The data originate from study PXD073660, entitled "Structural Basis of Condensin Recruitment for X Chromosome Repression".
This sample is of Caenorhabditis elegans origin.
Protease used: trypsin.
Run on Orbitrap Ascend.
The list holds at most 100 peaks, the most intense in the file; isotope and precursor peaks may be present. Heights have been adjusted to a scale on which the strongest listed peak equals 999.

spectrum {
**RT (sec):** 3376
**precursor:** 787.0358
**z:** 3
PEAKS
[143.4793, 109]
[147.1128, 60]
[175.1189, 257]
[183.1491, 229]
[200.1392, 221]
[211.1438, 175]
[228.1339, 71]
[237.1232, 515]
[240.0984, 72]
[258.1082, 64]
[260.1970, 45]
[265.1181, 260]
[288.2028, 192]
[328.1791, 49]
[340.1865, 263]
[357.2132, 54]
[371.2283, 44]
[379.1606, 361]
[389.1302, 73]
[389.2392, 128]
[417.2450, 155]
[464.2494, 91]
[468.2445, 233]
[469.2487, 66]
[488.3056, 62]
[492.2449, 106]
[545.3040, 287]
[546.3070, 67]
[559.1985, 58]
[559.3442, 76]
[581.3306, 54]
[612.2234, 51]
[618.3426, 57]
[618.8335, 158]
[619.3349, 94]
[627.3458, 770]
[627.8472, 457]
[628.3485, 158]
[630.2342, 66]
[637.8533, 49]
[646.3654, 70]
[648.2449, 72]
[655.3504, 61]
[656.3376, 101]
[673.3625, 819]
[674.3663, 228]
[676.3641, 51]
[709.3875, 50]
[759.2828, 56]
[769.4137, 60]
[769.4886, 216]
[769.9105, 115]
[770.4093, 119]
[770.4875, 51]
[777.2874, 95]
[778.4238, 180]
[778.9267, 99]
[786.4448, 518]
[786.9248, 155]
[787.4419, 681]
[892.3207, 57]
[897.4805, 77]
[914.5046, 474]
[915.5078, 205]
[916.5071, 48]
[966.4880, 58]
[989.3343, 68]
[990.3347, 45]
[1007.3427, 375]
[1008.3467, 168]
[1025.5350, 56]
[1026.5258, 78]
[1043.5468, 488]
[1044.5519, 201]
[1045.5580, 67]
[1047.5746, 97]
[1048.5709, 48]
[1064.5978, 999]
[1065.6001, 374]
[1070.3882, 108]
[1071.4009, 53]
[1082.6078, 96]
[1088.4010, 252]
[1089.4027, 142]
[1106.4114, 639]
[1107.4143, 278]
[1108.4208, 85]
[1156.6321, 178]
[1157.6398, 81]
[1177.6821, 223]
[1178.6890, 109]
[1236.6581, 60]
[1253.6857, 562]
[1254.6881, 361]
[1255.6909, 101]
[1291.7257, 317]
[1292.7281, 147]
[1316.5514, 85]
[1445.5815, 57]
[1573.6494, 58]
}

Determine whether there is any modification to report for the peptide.
Nope.

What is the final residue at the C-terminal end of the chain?
The residue is arginine (R).

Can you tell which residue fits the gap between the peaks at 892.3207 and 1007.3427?
Gap of 115.0220 observed, consistent with residue mass 115.0269 for aspartate (D).

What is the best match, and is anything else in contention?
  SGEDSTAEDDVPLEQIQQEIR [99%]

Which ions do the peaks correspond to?
- 175.1189: y1
- 288.2028: y2
- 417.2450: y3
- 545.3040: y4
- 673.3625: y5
- 914.5046: y7
- 1043.5468: y8
- 1156.6321: y9
- 1253.6857: y10
- 627.3458: y10^2+
- 389.1302: b4
- 648.2449: b7
- 777.2874: b8
- 892.3207: b9
- 1007.3427: b10
- 1106.4114: b11
- 1316.5514: b13
- 1445.5815: b14
- 1573.6494: b15
- 655.3504: y5-H2O
- 656.3376: y5-NH3
- 328.1791: y5-H2O^2+
- 769.4137: y6-NH3
- 897.4805: y7-NH3
- 1025.5350: y8-H2O
- 1026.5258: y8-NH3
- 1236.6581: y10-NH3
- 618.3426: y10-H2O^2+
- 618.8335: y10-NH3^2+
- 559.1985: b6-H2O
- 630.2342: b7-H2O
- 759.2828: b8-H2O
- 989.3343: b10-H2O
- 1088.4010: b11-H2O
- 183.1491: int. PL-CO
- 211.1438: int. PL
- 240.0984: int. EQ-H2O
- 258.1082: int. EQ
- 340.1865: int. PLE
- 468.2445: int. PLEQ
- 581.3306: int. PLEQI
- 709.3875: int. PLEQIQ
- 469.2487: int. PLEQ 13C
- 546.3070: y4 13C
- 619.3349: y10-NH3^2+ 13C
- 627.8472: y10^2+ 13C
- 628.3485: y10^2+ 13C2
- 674.3663: y5 13C
- 915.5078: y7 13C
- 916.5071: y7 13C2
- 990.3347: b10-H2O 13C
- 1008.3467: b10 13C
- 1044.5519: y8 13C
- 1045.5580: y8 13C2
- 1089.4027: b11-H2O 13C
- 1107.4143: b11 13C
- 1108.4208: b11 13C2
- 1157.6398: y9 13C
- 1254.6881: y10 13C
- 1255.6909: y10 13C2

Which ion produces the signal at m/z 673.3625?
At m/z 673.3625 the ion is y5, which denotes the last 5 residues (QQEIR), charge 1+.